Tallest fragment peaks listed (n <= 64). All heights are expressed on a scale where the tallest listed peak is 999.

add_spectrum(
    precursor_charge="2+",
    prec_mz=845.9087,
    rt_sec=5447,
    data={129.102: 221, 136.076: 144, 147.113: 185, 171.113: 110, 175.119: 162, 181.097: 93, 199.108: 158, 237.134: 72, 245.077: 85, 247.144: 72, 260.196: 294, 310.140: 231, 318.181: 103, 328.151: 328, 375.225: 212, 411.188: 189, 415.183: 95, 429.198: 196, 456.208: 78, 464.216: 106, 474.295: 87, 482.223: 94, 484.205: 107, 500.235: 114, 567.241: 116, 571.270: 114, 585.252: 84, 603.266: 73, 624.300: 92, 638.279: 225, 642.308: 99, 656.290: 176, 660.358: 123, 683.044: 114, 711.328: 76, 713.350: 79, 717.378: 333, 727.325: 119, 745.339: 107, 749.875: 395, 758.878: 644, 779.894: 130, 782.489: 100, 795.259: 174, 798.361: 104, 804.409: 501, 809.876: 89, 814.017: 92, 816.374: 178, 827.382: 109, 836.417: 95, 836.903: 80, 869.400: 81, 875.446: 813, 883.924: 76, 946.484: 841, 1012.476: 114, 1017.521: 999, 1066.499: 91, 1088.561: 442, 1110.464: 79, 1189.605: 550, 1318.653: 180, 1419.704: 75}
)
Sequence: SSPTETAAAASGGEVDIK (confidence 99%)
Intensity explained: 76%
Source protein: Brahma associated protein 155 kDa (mor, Q9VF03)
Protein's organism: Drosophila melanogaster
Measured neutral mass: 1689.803 Da
Order not fixed by the main ion series: G13-E14
Labelled peaks:
mz,ion
147.113,y1
260.196,y2
375.225,y3
474.295,y4
660.358,y6
717.378,y7
804.409,y8
875.446,y9
946.484,y10
1017.521,y11
1088.561,y12
1189.605,y13
1318.653,y14
1419.704,y15
758.878,y16++
603.266,b6
745.339,b8
816.374,b9
129.102,y1-H2O
749.875,y16-H2O++
484.205,b5-H2O
585.252,b6-H2O
656.290,b7-H2O
727.325,b8-H2O
798.361,b9-H2O
869.400,b10-H2O
836.903,precursor-H2O++
171.113,internal-PT-CO
181.097,internal-PT-H2O
199.108,internal-PT
310.140,internal-PTE-H2O
328.151,internal-PTE
415.183,internal-SPTE
429.198,internal-PTET
500.235,internal-PTETA
571.270,internal-PTETAA

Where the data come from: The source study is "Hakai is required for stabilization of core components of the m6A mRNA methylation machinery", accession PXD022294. The sample derives from Drosophila melanogaster. Sample conditions: strain: S2R+; material: cells; genotype: control knockdown (lacZ dsRNA). The peptides result from digestion with trypsin. The measurements used Q Exactive Plus as the mass spectrometer and HCD for fragmentation.